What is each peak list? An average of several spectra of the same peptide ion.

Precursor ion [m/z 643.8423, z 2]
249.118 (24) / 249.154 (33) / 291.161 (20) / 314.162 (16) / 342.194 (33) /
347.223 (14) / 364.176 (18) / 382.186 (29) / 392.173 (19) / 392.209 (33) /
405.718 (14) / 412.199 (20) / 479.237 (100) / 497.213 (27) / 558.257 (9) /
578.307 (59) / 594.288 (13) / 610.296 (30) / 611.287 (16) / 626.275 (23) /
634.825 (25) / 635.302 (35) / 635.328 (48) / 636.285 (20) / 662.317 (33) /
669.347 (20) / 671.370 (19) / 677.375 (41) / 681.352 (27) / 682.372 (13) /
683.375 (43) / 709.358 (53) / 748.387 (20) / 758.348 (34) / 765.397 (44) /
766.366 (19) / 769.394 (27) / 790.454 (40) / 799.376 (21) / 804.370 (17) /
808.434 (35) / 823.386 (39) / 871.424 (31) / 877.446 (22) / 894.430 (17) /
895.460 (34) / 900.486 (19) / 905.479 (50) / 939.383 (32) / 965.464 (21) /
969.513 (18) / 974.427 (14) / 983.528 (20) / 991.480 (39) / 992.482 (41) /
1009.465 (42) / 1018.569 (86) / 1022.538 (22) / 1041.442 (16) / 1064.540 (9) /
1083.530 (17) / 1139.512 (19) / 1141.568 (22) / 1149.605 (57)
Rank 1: HMLDLVVSTSGK
Probability: 99%
PTMs: none
Monoisotopic mass: 1285.6700 Da
Intensity explained: 46%
Peak identities: y3 291.16, y4 392.21, y5 479.24, y6 578.31, y7 677.38, y8 790.45, y9 905.48, y10 1018.57, y11 1149.61, b3 382.19, b4 497.21, b5 610.30, b6 709.36, b7 808.43, b8 895.46, b10 1083.53, b3-H2O 364.18, b8-H2O 877.45, precursor-H2O++ 634.83, precursor-NH3++ 635.33, internal-LDL 342.19

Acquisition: Sampled organism(s): Zea mays. Fragment ions were generated by CID.